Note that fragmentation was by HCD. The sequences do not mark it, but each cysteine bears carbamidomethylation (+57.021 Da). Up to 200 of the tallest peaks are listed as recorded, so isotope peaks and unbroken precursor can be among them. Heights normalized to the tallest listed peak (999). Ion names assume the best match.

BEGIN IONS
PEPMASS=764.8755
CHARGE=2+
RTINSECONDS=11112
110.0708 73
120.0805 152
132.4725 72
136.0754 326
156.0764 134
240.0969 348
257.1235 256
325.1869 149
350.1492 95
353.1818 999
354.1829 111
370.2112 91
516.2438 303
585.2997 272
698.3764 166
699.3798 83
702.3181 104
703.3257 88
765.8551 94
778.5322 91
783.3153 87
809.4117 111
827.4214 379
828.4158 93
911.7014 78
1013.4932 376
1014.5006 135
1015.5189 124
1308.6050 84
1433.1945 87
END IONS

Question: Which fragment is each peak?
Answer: 110.0708 Imm-H | 136.0754 Imm-Y | 156.0764 y1 | 240.0969 b2 | 257.1235 y2 | 325.1869 a3 | 350.1492 int. YW | 353.1818 b3 | 354.1829 b3 isotope | 370.2112 y3 | 516.2438 b4 | 585.2997 y5 | 698.3764 y6 | 699.3798 y6 isotope | 702.3181 b5 | 703.3257 b5 isotope | 809.4117 y7-H2O | 827.4214 y7 | 1013.4932 y8 | 1014.5006 y8 isotope

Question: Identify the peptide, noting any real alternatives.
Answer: (pyro)-QQLYWELSQLTH - confident, 99%

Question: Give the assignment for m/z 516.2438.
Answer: The peak at m/z 516.2438 is assigned to b4, which represents the first 4 residues (QQLY), charge 1+.

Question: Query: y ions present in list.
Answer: y1, y2, y3, y5, y6, y7 and y8.